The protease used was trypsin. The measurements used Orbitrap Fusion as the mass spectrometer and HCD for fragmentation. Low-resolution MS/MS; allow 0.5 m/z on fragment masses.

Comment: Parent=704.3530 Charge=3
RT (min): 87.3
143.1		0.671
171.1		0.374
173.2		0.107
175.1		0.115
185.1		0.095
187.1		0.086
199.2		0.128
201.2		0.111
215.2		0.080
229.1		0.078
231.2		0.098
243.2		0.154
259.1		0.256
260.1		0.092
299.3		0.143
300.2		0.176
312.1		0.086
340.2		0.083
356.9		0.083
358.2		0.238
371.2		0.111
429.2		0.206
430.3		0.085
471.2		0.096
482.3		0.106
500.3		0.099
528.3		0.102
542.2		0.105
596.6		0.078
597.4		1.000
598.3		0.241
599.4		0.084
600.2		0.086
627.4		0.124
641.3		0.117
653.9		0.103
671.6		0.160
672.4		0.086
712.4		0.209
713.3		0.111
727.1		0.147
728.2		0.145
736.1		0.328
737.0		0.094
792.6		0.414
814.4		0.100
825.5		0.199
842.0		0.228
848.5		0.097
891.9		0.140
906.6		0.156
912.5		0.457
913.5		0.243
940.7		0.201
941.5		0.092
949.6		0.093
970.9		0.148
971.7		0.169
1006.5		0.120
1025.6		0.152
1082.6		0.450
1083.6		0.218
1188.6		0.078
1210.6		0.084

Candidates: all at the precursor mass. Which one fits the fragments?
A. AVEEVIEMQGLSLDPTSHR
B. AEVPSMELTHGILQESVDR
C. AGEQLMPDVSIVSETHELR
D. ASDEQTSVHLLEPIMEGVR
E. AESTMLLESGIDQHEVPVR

The answer is A.

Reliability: 99%
Fragment assignments:
y1: 175.1
y2: 312.1
y4: 500.3
y5: 597.4
y5++: 299.3
y6: 712.4
y6++: 356.9
y7: 825.5
y8: 912.5
y9: 1025.6
y10: 1082.6
y11: 1210.6
y12++: 671.6
y13++: 736.1
y14++: 792.6
y15++: 842.0
y16++: 906.6
y17++: 970.9
b2: 171.1
b3: 300.2
b4: 429.2
b4++: 215.2
b5: 528.3
b6: 641.3
b11++: 600.2
y4-H2O: 482.3
y13-H2O++: 727.1
a2: 143.1
y5 isotope: 598.3
y6 isotope: 713.3
y8 isotope: 913.5
y10 isotope: 1083.6